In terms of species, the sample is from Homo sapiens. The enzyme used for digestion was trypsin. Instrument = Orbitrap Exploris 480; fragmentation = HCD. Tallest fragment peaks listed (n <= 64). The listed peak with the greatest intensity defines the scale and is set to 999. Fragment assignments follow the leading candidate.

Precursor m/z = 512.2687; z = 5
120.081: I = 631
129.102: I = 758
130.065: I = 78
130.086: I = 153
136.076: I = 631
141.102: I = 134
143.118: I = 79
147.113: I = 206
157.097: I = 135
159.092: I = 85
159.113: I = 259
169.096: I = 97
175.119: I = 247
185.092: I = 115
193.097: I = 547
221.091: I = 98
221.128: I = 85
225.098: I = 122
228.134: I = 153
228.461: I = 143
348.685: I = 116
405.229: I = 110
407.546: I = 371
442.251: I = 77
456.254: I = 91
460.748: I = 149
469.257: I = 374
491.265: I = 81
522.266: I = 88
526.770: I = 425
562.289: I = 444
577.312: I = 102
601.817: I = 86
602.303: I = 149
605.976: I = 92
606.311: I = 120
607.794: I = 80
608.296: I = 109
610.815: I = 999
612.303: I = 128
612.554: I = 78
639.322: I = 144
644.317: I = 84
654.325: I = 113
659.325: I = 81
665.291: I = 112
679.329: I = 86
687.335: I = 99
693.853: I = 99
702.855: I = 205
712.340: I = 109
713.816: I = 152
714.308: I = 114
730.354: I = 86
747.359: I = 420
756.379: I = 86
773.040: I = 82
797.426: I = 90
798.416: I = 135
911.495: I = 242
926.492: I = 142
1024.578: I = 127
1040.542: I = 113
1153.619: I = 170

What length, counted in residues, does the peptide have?
It has 23 residues.

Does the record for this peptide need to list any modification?
The answer is no.

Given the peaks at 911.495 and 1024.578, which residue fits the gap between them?
The match is leucine or isoleucine (L/I): gap 113.083, residue mass 113.084.

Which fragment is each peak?
y_1 +R 175.119, y_6^2+ 348.685, y_7^2+ +L 405.229, y_8^2+ +Q 469.257, y_9^2+ +D 526.770, y_10^2+ +A 562.289, y_11^2+ +P 610.815, y_11^3+ 407.546, y_12^2+ +S 654.325, y_13^2+ +P 702.855, b_2 +IN 228.134, b_7 798.416, b_8 +L 911.495, b_8^2+ 456.254, b_9 +L 1024.578, b_10 +E 1153.619, b_10^2+ 577.312, y_8-17^2+ 460.748, y_11-17^2+ 602.303, y_13-18^2+ 693.853, int PA-28 141.102, int PS-28 157.097, int PA 169.096, int PS 185.092

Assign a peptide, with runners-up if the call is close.
INAVERDLLEPSPADQLGNGHRR (near certain)

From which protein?
Ankyrin repeat and LEM domain-containing protein 2 (ANKLE2, Q86XL3), residues 767 to 789.

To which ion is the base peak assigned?
The peak at m/z 610.815 comes from y_11^2+, that is, the last 11 residues (PADQLGNGHRR), charge 2+.

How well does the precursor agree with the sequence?
The mass error is -3.3 ppm, as the calculated m/z is 512.2704.

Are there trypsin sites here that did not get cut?
2, on the C-terminal side of R6 and R22.